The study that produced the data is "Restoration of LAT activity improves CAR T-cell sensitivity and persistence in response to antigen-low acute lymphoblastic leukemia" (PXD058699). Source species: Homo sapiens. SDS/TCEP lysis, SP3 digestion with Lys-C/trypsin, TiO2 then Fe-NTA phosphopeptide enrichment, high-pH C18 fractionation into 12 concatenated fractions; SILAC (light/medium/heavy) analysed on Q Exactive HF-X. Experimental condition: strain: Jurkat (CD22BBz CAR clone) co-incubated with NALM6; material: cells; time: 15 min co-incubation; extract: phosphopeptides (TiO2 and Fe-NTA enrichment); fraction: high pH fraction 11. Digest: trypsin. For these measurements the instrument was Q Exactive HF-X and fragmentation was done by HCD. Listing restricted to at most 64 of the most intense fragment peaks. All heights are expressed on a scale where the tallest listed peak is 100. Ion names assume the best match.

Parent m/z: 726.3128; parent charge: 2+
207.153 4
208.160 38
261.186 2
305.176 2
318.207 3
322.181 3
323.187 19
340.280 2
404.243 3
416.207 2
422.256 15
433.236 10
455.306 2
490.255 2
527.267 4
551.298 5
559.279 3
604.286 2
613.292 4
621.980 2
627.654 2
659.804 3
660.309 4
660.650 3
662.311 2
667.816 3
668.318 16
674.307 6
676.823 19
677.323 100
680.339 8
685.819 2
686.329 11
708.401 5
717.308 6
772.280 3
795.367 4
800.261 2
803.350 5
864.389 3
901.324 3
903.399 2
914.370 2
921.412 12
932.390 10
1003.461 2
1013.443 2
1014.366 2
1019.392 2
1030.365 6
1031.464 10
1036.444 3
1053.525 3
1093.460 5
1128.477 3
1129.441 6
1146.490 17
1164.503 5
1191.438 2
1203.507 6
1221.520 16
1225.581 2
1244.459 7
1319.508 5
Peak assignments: 208.160: y2; 323.187: y3; 422.256: y4; 551.298: y5; 680.339: y6; 795.367: y7; 1019.392: y9; 1191.438: y11; 1319.508: y13; 261.186: b3; 318.207: b4; 433.236: b5; 490.255: b6; 772.280: b8; 901.324: b9; 1030.365: b10; 1129.441: b11; 1244.459: b12; 305.176: y3-H2O; 404.243: y4-H2O; 864.389: y8-H3PO4; 921.412: y9-H3PO4; 1036.444: y10-H3PO4; 1093.460: y11-H3PO4; 1164.503: y12-H3PO4; 1221.520: y13-H3PO4; 416.207: b5-NH3; 559.279: b7-H3PO4; 674.307: b8-H3PO4; 803.350: b9-H3PO4; 932.390: b10-H3PO4; 1031.464: b11-H3PO4; 1146.490: b12-H3PO4; 1203.507: b13-H3PO4; 677.323: parent-H3PO4(2+); 717.308: parent-H2O(2+)
Potential peptides:
  K(+4.03)GAGDGS(+79.97)DEEVDGK(+4.03), 0.99
PTMs: a SILAC label on K1, phosphorylation on S7 and a SILAC label on K14 | Precursor mass error: +3.2 ppm | Matched intensity: 76% | Bonds covered: 11 of 13 | Source protein: Myosin-9 (MYH9, P35579) | Protein positions: 1937-1950 | Protein's organism: Homo sapiens | Residues whose order the peaks leave open: G2-A3, G13-K14